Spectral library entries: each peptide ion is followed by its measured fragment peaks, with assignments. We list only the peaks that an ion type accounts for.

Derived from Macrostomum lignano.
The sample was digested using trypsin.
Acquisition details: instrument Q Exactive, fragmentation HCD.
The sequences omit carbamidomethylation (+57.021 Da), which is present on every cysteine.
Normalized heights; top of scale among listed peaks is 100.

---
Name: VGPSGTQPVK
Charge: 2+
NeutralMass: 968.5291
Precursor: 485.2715
masses: [127.087, 129.102, 130.086, 147.113, 155.082, 157.097, 185.092, 343.234, 349.696, 407.227, 426.733, 471.220, 629.363, 716.394, 813.448, 870.469]
heights: [29, 100, 42, 67, 22, 28, 12, 46, 12, 77, 11, 15, 36, 78, 15, 31]
annotation: ["GP-CO internal", "a2", "y1-NH3", "y1", "GP internal", "b2", "PS internal", "y3", "y7-H2O++", "y8++", "y9-H2O++", "PSGTQ internal", "y6", "y7", "y8", "y9"]
Confidence: very strong, 99%

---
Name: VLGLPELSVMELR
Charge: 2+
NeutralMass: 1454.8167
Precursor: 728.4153
masses: [104.053, 143.118, 171.113, 175.119, 185.165, 187.108, 199.108, 213.160, 227.103, 270.181, 284.197, 288.203, 340.187, 355.271, 383.266, 417.246, 427.219, 537.287, 548.286, 647.356, 734.387, 847.471, 976.512, 1055.557, 1056.541, 1073.567, 1243.674]
heights: [2, 8, 4, 10, 48, 2, 10, 49, 18, 100, 5, 15, 10, 19, 3, 2, 3, 12, 5, 4, 13, 18, 8, 2, 2, 97, 14]
annotation: ["immonium M", "LG-CO internal", "LG internal", "y1", "a2", "SV internal", "PE-CO internal", "b2", "PE internal", "b3", "LGL internal", "y2", "LPE internal", "a4", "b4", "y3", "PELS internal", "y9++", "y4", "y5", "y6", "y7", "y8", "y9-H2O", "y9-NH3", "y9", "y11"]
Confidence: very strong, 99%

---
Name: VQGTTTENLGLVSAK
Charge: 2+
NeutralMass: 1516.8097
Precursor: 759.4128
masses: [101.072, 129.103, 130.086, 147.113, 186.087, 200.140, 211.108, 218.150, 228.134, 285.156, 305.182, 404.251, 574.357, 687.441, 700.874, 801.482, 930.528, 1031.574, 1233.671, 1290.690]
heights: [12, 39, 15, 25, 15, 15, 55, 17, 100, 29, 59, 29, 47, 18, 17, 25, 22, 28, 12, 70]
annotation: ["immonium Q", "y1-H2O", "y1-NH3", "y1", "QG internal", "a2", "b2-NH3", "y2", "b2", "b3", "y3", "y4", "y6", "y7", "y14-H2O++", "y8", "y9", "y10", "y12", "y13"]
Confidence: very strong, 99%